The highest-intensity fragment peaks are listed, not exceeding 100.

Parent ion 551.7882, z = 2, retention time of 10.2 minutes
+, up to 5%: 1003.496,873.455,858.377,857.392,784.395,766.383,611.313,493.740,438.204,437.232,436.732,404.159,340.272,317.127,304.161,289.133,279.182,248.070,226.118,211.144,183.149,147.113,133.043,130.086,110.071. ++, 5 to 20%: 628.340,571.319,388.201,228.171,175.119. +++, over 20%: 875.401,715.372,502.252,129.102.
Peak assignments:
175.119,y1 +R
304.161,y2 +E
571.319,y5 +PGL
628.340,y6 +G
715.372,y7 +S
875.401,y8 +C[+57.0215]
438.204,y8^2+
1003.496,y9 +K
502.252,y9^2+
228.171,b2 +VK
388.201,b3 +C[+57.0215]
611.313,y6-NH3
857.392,y8-H2O
858.377,y8-NH3
493.740,y9-NH3^2+
211.144,b2-NH3
248.070,int(C[+57.0215]S)
289.133,int(KC[+57.0215])
133.043,imm(C(cam))
Top hit: VKC[+57.0215]SGPGLER
Match probability: 0.99
Other candidates: none close
Mods: carbamidomethylation on C3
Elemental formula: C45H79N15O15S
Calculated mass: 1101.5601 Da
Taxon: Homo sapiens
Neutral mass: 1101.562 Da
Order not fixed by the main ion series: P6-L8

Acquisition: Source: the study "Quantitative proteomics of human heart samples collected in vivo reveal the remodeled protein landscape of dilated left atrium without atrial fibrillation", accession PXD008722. Sample species: Homo sapiens. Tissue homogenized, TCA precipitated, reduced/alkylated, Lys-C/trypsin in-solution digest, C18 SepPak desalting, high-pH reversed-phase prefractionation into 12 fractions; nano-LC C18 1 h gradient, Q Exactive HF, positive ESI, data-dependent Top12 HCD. The sample: material: right atrium biopsy; clinical group: mitral valve regurgitation; fraction: 6. Protein digestion was performed with trypsin. The method of fragmentation was HCD.